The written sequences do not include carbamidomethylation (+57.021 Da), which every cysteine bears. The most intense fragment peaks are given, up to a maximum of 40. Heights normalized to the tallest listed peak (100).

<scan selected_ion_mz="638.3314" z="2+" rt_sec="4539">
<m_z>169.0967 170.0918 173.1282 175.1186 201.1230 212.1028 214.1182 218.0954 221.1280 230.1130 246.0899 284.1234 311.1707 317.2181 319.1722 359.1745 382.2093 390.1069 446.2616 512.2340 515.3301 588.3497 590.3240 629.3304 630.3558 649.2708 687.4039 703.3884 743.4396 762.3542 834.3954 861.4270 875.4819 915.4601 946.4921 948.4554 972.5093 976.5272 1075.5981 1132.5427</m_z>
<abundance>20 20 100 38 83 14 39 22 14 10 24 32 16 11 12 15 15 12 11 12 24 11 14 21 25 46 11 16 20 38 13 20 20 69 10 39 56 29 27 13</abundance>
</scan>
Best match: AAALSVLGCGAER with an M+1 precursor, high
Modifications: only the fixed ones | Bond coverage: 6 of 12
Peak annotations:
* 175.12 = y1+
* 214.12 = b3+
* 649.27 = y6+
* 762.35 = y7+
* 861.43 = y8+
* 948.46 = y9+
Likely co-fragmented peptide: AACGGDLDQLVR, charge 2, m/z 637.81; its peaks: y4+ 515.33, y5+ 630.36, y6+ 743.44, y9+ 972.51, y10+ 1132.54

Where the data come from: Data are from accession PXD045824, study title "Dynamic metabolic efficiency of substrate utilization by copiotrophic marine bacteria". The study covers Alteromonas macleodii and Ruegeria pomeroyi DSS-3. Proteins were cut into peptides with trypsin. Analysis was carried out on Orbitrap Fusion.